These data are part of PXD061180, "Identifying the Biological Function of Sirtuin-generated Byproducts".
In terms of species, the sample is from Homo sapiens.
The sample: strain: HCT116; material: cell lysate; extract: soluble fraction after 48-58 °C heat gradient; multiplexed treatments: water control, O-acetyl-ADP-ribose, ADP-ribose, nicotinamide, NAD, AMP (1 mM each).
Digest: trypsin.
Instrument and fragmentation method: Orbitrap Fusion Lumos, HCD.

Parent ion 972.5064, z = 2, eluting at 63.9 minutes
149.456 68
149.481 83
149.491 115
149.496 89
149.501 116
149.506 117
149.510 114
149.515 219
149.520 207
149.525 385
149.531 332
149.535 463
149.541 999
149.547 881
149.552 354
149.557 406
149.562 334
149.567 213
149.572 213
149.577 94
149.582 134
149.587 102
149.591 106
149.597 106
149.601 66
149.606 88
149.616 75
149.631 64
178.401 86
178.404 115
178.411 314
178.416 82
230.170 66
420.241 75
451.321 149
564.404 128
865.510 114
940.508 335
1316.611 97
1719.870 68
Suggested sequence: [+304.2071]-DM[+15.9949]YSYVWDIK[+304.2071]
Conf.: 60%
Also possible: another sequence or form 40%
Observed mass: 1942.998 Da
Explained peaks:
149.456 68 ?
149.481 83 ?
149.491 115 ?
149.496 89 ?
149.501 116 ?
149.506 117 ?
149.510 114 ?
149.515 219 ?
149.520 207 ?
149.525 385 ?
149.531 332 ?
149.535 463 ?
149.541 999 ?
149.547 881 ?
149.552 354 ?
149.557 406 ?
149.562 334 ?
149.567 213 ?
149.572 213 ?
149.577 94 ?
149.582 134 ?
149.587 102 ?
149.591 106 ?
149.597 106 ?
149.601 66 ?
149.606 88 ?
149.616 75 ?
149.631 64 ?
178.401 86 ?
178.404 115 ?
178.411 314 ?
178.416 82 ?
230.170 66 ?
420.241 75 b_1
451.321 149 y_1
564.404 128 y_2
865.510 114 y_4
940.508 335 parent-CH4SO++
1316.611 97 b_8-CH4SO
1719.870 68 ?